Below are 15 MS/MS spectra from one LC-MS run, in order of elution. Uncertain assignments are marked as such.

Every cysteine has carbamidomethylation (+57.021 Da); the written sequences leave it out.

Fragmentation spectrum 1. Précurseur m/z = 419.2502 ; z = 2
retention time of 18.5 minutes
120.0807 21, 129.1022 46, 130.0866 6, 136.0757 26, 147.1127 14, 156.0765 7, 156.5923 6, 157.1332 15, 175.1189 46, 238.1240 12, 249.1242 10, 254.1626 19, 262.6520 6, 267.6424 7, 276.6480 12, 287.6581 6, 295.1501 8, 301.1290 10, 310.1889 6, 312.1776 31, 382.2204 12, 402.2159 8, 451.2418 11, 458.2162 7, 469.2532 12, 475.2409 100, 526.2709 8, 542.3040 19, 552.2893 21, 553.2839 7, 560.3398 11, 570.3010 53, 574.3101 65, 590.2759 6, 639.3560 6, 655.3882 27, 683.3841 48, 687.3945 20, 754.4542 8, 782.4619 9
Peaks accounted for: no ion series assigned
Best hit: not identified

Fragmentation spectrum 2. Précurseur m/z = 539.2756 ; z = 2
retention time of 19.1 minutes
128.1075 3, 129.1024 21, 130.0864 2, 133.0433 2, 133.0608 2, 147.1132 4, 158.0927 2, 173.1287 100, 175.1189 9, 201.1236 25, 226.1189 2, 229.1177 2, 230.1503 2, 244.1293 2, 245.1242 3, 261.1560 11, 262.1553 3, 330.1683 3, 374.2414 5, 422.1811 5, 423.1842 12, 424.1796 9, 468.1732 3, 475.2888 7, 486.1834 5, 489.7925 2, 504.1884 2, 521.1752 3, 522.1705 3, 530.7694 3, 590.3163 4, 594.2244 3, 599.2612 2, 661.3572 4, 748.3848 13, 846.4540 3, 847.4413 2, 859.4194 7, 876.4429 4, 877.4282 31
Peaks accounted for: 147.1132 = y1+ | 261.1560 = y2+ | 374.2414 = y3+ | 475.2888 = y4+ | 590.3163 = y5+ | 661.3572 = y6+ | 748.3848 = y7+ | 877.4282 = y8+ | 201.1236 = b2+ | 330.1683 = b3+ | 129.1024 = y1-H2O+ | 130.0864 = y1-NH3+ | 244.1293 = y2-NH3+ | 859.4194 = y8-H2O+ | 173.1287 = a2+ | 229.1177 = VE internal
Best hit: TVESAN(+0.98)TINK (0.99)
Cleavages seen: 8 of 9
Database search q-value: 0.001
From protein: Thyroxine-binding globulin (LOC127375470, A0A8P4KNY5)
Position in protein: 172-181
Species: Dicentrarchus labrax
Residues whose order the peaks leave open: T1-V2

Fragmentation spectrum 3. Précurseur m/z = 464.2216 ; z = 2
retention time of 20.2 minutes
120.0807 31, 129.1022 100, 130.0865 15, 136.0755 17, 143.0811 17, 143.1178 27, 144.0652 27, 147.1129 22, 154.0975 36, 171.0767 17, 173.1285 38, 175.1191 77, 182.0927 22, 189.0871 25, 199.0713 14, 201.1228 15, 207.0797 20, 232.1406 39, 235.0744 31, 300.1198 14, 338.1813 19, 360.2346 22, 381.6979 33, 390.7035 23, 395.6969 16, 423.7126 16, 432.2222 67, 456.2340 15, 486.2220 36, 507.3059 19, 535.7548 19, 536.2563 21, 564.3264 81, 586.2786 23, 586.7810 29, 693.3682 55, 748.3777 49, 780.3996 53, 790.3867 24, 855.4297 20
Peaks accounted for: 175.1191 = y1+ | 232.1406 = y2+ | 360.2346 = y3+ | 507.3059 = y4+ | 564.3264 = y5+ | 693.3682 = y6+ | 780.3996 = y7+ | 390.7035 = y7++ | 235.0744 = b2+ | 338.1813 = y6-H2O++ | 381.6979 = y7-H2O++ | 171.0767 = b2-CH4SO+ | 300.1198 = b3-CH4SO+ | 207.0797 = a2+ | 432.2222 = p-CH4SO++ | 120.0807 = immonium F
Best hit: M(+15.99)SEGFKGR (0.99)
Cleavages seen: 7 of 7
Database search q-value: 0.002
From protein: Prothrombin (f2, A0A8C4GZK5)
Position in protein: 487-494
Species: Dicentrarchus labrax
Residues whose order the peaks leave open: none

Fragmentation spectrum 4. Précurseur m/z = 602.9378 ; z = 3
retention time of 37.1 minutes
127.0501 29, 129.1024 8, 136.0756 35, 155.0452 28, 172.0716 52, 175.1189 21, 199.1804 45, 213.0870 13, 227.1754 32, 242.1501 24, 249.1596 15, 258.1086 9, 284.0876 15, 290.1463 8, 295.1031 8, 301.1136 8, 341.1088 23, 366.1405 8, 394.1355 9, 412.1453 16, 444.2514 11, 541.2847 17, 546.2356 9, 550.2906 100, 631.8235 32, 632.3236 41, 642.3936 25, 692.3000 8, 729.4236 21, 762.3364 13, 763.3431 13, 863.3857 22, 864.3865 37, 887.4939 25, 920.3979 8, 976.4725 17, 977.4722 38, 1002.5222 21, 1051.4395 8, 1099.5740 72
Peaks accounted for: 920.3979 = y7+ | 1051.4395 = y8+ | 258.1086 = b3+ | 546.2356 = b5+ | 129.1024 = y1-H2O+
Best hit: AADKCPLMECEFAHK (0.70)

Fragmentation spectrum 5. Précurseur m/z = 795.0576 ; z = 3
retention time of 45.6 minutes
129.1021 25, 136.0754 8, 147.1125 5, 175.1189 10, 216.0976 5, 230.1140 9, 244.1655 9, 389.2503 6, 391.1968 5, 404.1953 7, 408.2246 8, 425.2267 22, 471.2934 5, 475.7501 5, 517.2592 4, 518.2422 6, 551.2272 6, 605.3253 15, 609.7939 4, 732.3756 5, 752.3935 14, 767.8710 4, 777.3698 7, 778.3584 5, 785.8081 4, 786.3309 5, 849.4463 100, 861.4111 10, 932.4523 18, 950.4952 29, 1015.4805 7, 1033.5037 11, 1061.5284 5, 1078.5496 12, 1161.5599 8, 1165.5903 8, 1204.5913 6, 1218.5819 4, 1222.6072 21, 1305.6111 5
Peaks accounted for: 175.1189 = y1+ | 389.2503 = y3+ | 605.3253 = y5+ | 752.3935 = y6+ | 849.4463 = y7+ | 425.2267 = y7++ | 950.4952 = y8+ | 475.7501 = y8++ | 1078.5496 = y9+ | 1165.5903 = y10+ | 1222.6072 = y11+ | 471.2934 = b5+ | 732.3756 = b7+ | 861.4111 = b8+ | 932.4523 = b9+ | 1033.5037 = b10+ | 517.2592 = b10++ | 1161.5599 = b11+ | 1218.5819 = b12+ | 609.7939 = b12++ | 1305.6111 = b13+ | 767.8710 = b15++ | 1061.5284 = y9-NH3+ | 1204.5913 = y11-H2O+ | 1015.4805 = b10-H2O+ | 216.0976 = SQ internal | 230.1140 = TQ internal
Best hit: KVGSVTCEATQGSQTPFSETLR (0.75)

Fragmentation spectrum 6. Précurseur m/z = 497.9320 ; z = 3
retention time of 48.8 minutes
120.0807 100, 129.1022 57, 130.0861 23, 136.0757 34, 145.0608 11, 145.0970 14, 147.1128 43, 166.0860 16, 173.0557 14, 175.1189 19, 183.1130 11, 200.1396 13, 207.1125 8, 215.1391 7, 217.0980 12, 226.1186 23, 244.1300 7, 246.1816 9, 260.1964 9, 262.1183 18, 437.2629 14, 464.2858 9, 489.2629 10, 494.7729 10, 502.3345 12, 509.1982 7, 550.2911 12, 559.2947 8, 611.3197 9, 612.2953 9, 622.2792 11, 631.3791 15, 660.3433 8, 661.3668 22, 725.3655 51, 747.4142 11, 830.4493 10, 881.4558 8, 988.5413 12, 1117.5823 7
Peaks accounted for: 175.1189 = y1+ | 502.3345 = y4+ | 631.3791 = y5+ | 437.2629 = y7++ | 988.5413 = y8+ | 494.7729 = y8++ | 1117.5823 = y9+ | 559.2947 = y9++ | 262.1183 = b2+ | 550.2911 = y9-H2O++ | 120.0807 = immonium F
Best hit: FNIEN(+0.98)NKETLLR (0.90); else FNIENN(+0.98)KETLLR (0.10)
Cleavages seen: 7 of 11
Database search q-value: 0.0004
From protein: PLA2c domain-containing protein (LOC127356989, A0A8C4P078)
Position in protein: 555-566
Species: Dicentrarchus labrax
Residues whose order the peaks leave open: F1-N2, N6-K7, T9-L11

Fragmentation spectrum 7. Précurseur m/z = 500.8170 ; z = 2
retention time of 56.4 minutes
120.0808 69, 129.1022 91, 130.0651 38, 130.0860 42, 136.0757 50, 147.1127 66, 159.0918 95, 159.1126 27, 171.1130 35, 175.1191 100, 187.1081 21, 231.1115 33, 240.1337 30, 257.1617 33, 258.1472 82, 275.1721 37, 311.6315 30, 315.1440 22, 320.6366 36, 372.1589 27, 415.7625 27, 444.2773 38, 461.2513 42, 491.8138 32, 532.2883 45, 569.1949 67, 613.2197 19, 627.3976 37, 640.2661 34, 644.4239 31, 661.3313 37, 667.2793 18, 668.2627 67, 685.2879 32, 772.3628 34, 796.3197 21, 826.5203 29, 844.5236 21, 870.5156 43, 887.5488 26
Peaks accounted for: 175.1191 = y1+ | 644.4239 = y5+ | 415.7625 = y7++ | 887.5488 = y8+ | 444.2773 = y8++ | 171.1130 = b2+ | 258.1472 = b3+ | 826.5203 = b8+ | 627.3976 = y5-NH3+ | 870.5156 = y8-NH3+ | 240.1337 = b3-H2O+ | 491.8138 = p-H2O++
Best hit: IGSVTVIRR (0.99)
Cleavages seen: 5 of 8
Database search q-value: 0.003
From protein: Inter-alpha-trypsin inhibitor heavy chain 3b, tandem duplicate 1 (LOC127372346, A0A8P4KPX1)
Position in protein: 802-810
Species: Dicentrarchus labrax
Residues whose order the peaks leave open: T5-R8

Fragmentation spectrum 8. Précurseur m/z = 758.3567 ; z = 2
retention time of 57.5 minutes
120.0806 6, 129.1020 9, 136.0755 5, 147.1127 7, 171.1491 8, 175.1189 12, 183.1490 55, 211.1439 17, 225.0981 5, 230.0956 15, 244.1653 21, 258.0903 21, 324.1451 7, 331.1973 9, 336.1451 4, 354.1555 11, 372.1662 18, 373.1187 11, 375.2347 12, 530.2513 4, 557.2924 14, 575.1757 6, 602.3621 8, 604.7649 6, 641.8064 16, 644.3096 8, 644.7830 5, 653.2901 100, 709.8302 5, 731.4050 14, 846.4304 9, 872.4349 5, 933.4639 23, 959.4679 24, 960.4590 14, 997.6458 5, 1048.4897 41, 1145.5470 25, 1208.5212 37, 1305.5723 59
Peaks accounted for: 175.1189 = y1+ | 375.2347 = y3+ | 602.3621 = y5+ | 731.4050 = y6+ | 846.4304 = y7+ | 933.4639 = y8+ | 1048.4897 = y9+ | 1208.5212 = y10+ | 604.7649 = y10++ | 1305.5723 = y11+ | 653.2901 = y11++ | 709.8302 = y12++ | 211.1439 = b2+ | 644.7830 = y11-NH3++ | 183.1490 = a2+ | 230.0956 = PC-CO internal | 258.0903 = PC internal | 373.1187 = PCD internal | 575.1757 = PCDSD internal
Best hit: PLPCDSDENISIR (0.99)
Cleavages seen: 10 of 12
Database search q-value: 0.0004
Residues whose order the peaks leave open: N9-I10, S11-I12

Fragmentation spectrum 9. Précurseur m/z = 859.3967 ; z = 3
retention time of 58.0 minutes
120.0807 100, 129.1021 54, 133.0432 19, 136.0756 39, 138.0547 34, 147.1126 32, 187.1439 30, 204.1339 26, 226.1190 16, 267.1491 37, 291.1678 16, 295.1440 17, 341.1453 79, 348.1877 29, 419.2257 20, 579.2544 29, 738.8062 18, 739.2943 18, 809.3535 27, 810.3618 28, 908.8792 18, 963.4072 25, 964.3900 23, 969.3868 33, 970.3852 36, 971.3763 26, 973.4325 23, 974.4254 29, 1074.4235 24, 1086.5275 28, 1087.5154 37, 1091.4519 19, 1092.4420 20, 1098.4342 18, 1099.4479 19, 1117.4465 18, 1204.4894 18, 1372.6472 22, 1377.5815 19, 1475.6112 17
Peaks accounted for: 147.1126 = y1+ | 963.4072 = y8+ | 1091.4519 = y9+ | 974.4254 = b8+ | 1087.5154 = b9+ | 1372.6472 = b12+ | 129.1021 = y1-H2O+ | 1074.4235 = y9-NH3+ | 187.1439 = a2+ | 136.0756 = immonium Y
Best hit: TLTDHQN(+0.98)YLIDGIQDENNENTK (0.30); else TLTDHQ(+0.98)NYLIDGIQDENNENTK (0.15); else TLTDHQNYLIDGIQ(+0.98)DENNENTK (0.10); else TLTDHQNYLIDGIQDENN(+0.98)ENTK (0.10)

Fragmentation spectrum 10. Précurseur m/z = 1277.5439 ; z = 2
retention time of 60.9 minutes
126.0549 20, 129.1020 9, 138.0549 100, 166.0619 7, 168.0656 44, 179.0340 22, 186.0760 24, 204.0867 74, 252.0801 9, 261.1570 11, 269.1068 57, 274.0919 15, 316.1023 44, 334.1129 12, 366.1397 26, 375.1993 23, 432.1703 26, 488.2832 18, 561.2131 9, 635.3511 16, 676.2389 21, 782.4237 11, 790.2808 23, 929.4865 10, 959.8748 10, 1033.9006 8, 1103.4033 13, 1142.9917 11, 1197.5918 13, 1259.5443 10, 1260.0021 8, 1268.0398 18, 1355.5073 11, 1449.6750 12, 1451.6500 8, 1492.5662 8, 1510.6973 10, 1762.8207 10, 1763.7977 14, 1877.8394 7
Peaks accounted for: 261.1570 = y2+ | 375.1993 = y3+ | 488.2832 = y4+ | 635.3511 = y5+ | 782.4237 = y6+ | 929.4865 = y7+ | 1197.5918 = y9+ | 1449.6750 = y11+ | 1762.8207 = y14+ | 269.1068 = b2+ | 432.1703 = b3+ | 561.2131 = b4+ | 676.2389 = b5+ | 790.2808 = b6+ | 1103.4033 = b9+ | 1355.5073 = b11+ | 1492.5662 = b12+ | 129.1020 = y1-H2O+ | 1268.0398 = p-NH3++
Best hit: MHYEDNPTDHDHMFFFLNNK with an M+2 precursor (0.99)
Cleavages seen: 14 of 19
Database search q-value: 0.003
Residues whose order the peaks leave open: M1-H2, P7-D9, H10-D11, N19-K20

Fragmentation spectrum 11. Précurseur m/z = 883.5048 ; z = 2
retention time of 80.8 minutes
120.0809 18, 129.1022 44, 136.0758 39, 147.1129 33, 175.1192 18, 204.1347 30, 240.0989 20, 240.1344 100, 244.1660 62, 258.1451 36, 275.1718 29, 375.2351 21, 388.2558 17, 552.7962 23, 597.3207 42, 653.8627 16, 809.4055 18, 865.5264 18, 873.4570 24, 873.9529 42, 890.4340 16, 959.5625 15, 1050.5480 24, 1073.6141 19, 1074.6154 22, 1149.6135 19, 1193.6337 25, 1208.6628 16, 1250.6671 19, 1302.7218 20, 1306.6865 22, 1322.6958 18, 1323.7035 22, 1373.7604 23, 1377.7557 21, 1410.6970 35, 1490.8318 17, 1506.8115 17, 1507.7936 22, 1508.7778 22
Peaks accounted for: 147.1129 = y1+ | 204.1347 = y2+ | 275.1718 = y3+ | 388.2558 = y4+ | 1193.6337 = b11+ | 597.3207 = b11++ | 653.8627 = b12++ | 1377.7557 = b13+ | 1490.8318 = b14+ | 129.1022 = y1-H2O+ | 258.1451 = y3-NH3+ | 552.7962 = b10-H2O++ | 136.0758 = immonium Y
Best hit: RPYTVAIASYALALAGK with an M+1 precursor (0.90)
Cleavages seen: 6 of 16
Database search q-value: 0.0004
From protein: Complement component c3b, tandem duplicate 1 (LOC127354096, A0A8C4GSL5)
Position in protein: 1301-1317
Species: Dicentrarchus labrax
Residues whose order the peaks leave open: R1-A11

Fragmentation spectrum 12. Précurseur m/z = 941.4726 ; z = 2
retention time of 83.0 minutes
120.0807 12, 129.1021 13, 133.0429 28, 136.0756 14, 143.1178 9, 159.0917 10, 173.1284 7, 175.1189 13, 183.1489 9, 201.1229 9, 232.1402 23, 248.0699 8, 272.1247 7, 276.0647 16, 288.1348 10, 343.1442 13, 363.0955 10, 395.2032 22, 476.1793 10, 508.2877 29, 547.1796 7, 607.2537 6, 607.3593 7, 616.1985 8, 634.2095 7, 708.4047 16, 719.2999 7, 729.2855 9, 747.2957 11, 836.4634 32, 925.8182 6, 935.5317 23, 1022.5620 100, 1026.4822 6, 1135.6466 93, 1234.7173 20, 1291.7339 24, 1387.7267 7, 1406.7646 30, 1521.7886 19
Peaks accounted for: 175.1189 = y1+ | 232.1402 = y2+ | 395.2032 = y3+ | 508.2877 = y4+ | 607.3593 = y5+ | 708.4047 = y6+ | 836.4634 = y7+ | 935.5317 = y8+ | 1022.5620 = y9+ | 1135.6466 = y10+ | 1234.7173 = y11+ | 1291.7339 = y12+ | 1406.7646 = y13+ | 1521.7886 = y14+ | 201.1229 = b2+ | 476.1793 = b4+ | 747.2957 = b7+ | 343.1442 = b3-H2O+ | 729.2855 = b7-H2O+ | 173.1284 = a2+ | 719.2999 = a7+ | 248.0699 = SC internal | 272.1247 = N(+0.98)GV internal | 276.0647 = CD internal | 363.0955 = SCD internal | 133.0429 = immonium C(cam) | 136.0756 = immonium Y
Best hit: LSCDN(+0.98)GVISVQTVLYGR (0.99)
Cleavages seen: 15 of 16
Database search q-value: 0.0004
Residues whose order the peaks leave open: L1-S2

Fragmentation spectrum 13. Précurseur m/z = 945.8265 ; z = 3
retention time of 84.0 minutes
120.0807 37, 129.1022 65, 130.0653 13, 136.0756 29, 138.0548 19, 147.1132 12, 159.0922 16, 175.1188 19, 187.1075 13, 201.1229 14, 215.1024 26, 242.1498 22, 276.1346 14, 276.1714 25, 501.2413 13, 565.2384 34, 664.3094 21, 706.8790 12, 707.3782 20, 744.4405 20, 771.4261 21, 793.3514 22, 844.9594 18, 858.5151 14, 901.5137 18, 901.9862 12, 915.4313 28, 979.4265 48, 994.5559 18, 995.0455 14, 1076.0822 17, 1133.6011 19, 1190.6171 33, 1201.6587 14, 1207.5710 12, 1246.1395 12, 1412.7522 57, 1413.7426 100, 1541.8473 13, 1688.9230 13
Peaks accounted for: 175.1188 = y1+ | 744.4405 = y7+ | 1201.6587 = y11+ | 1413.7426 = y13+ | 707.3782 = y13++ | 1541.8473 = y14+ | 771.4261 = y14++ | 1688.9230 = y15+ | 844.9594 = y15++ | 901.5137 = y16++ | 994.5559 = y18++ | 1076.0822 = y19++ | 1133.6011 = y20++ | 1190.6171 = y21++ | 215.1024 = b2+ | 1246.1395 = y22-NH3++ | 187.1075 = a2+ | 201.1229 = TV internal | 242.1498 = LQ internal | 276.1714 = FK internal | 120.0807 = immonium F | 136.0756 = immonium Y
Best hit: VDLQNDYSVIFKPDSQQ(+0.98)INTVALAR (0.25); else VDLQNDYSVIFKPDSQ(+0.98)QINTVALAR (0.25); else VDLQNDYSVIFKPDSQQIN(+0.98)TVALAR (0.15)

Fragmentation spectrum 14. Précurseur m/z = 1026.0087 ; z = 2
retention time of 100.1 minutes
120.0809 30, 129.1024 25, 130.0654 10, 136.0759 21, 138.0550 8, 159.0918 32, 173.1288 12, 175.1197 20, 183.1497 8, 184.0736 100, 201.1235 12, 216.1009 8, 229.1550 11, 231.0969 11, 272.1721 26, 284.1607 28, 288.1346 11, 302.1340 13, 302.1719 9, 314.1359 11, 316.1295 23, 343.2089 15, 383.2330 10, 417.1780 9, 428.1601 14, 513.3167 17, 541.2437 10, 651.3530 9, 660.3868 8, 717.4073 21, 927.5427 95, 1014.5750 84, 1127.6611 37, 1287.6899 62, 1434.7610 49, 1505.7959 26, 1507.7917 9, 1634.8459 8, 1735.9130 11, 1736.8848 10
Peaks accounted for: 175.1197 = y1+ | 272.1721 = y2+ | 343.2089 = y3+ | 513.3167 = y5+ | 660.3868 = y6+ | 717.4073 = y7+ | 927.5427 = y9+ | 1014.5750 = y10+ | 1127.6611 = y11+ | 1287.6899 = y12+ | 1434.7610 = y13+ | 1505.7959 = y14+ | 1634.8459 = y15+ | 316.1295 = b2+ | 417.1780 = b3+ | 288.1346 = a2+ | 173.1288 = LS-CO internal | 201.1235 = LS internal | 231.0969 = ET internal | 302.1340 = TEA internal | 120.0809 = immonium F | 159.0918 = immonium W
Best hit: WETEAFCLSPLGFGLAPR (0.99)
Cleavages seen: 14 of 17
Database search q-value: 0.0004
Residues whose order the peaks leave open: W1-E2, P10-L11, G14-L15

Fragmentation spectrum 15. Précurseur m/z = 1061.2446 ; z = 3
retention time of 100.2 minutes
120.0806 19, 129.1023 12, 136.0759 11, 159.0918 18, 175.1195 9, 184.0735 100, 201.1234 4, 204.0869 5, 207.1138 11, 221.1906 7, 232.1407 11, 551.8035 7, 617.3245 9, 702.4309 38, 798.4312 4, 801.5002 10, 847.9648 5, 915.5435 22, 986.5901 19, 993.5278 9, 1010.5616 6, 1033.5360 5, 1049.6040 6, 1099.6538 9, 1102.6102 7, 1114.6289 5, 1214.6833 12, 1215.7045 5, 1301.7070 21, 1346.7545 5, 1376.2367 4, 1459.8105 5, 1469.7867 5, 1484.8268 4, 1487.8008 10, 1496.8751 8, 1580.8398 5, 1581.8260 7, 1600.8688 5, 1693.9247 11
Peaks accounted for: 175.1195 = y1+ | 232.1407 = y2+ | 702.4309 = y6+ | 801.5002 = y7+ | 915.5435 = y8+ | 986.5901 = y9+ | 1099.6538 = y10+ | 1214.6833 = y11+ | 1301.7070 = y12+ | 1487.8008 = y13+ | 1600.8688 = y14+ | 993.5278 = b9+ | 1580.8398 = b14+ | 1693.9247 = b15+ | 1469.7867 = y13-H2O+ | 207.1138 = a2+ | 120.0806 = immonium F | 159.0918 = immonium W
Best hit: SFPSFSALRPFVMLLWSDLANVPLFIGR with an M+1 precursor (0.90)
Cleavages seen: 12 of 27
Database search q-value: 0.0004
From protein: Serpin peptidase inhibitor, clade G (C1 inhibitor), member 1 (serping1, A0A8C4IUI1)
Position in protein: 567-594
Species: Dicentrarchus labrax
Residues whose order the peaks leave open: S1-R9, P10-L14, P23-I26

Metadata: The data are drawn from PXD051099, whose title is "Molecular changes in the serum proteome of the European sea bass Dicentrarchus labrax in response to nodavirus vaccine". Biological source: Dicentrarchus labrax. Conditions of this sample: material: blood serum. Protease: trypsin. Spectra were acquired on Orbitrap Exploris 480.